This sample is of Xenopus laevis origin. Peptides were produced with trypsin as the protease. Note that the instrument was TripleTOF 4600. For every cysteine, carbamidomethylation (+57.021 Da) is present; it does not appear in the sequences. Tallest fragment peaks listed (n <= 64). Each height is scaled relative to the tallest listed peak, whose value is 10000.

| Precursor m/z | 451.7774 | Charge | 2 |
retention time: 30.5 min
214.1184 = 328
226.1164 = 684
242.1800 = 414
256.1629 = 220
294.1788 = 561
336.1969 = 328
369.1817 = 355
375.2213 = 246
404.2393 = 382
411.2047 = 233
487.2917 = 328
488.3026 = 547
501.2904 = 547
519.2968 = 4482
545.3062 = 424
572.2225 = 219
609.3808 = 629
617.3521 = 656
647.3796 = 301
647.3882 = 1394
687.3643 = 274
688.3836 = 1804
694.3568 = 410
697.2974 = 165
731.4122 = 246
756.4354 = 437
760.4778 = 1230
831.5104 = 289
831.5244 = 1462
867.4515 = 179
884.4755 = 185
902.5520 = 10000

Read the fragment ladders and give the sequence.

The neutral mass of the precursor (m/z 451.7774, 2+) is 901.540 Da.

y ions: C-terminus first, starting mass water plus a proton (19.018):
y2 294.1788: +275.1610 = maybe F + K; order not shown
y4 519.2968: +225.1180 = maybe P + Q; order not shown
y5 647.3882: +128.0914 = K
y6 760.4778: +113.0896 = L/I
y7 831.5104: +71.0326 = A
Taking the last y ion from MH+ leaves 71.04 = A

We read the b series from the N-terminus, starting from a proton (1.007):
b(n) 256.1629: +255.1556 = maybe R + V; order not shown
b(n) 609.3808: +353.2179 = a gap (residues unknown)
b(n) 756.4354: +147.0546 = F
End of the b ladder to MH+ - H2O: 128.10 = K

That gives AALK[225.1180 Da]FK; these steps do not settle the rest. Each L may be isoleucine.

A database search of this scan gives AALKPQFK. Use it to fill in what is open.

225.1180: PQ, 225.111 by calculation
Total: 901.539 Da calculated, 901.540 Da from the precursor.

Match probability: 99%
Ions assigned: 902.5520 = parent; 519.2968 = y(4); 647.3882 = y(5); 760.4778 = y(6); 609.3808 = b(6); 294.1788 = y(2); 756.4354 = b(7); 831.5104 = y(7); 256.1629 = b(3)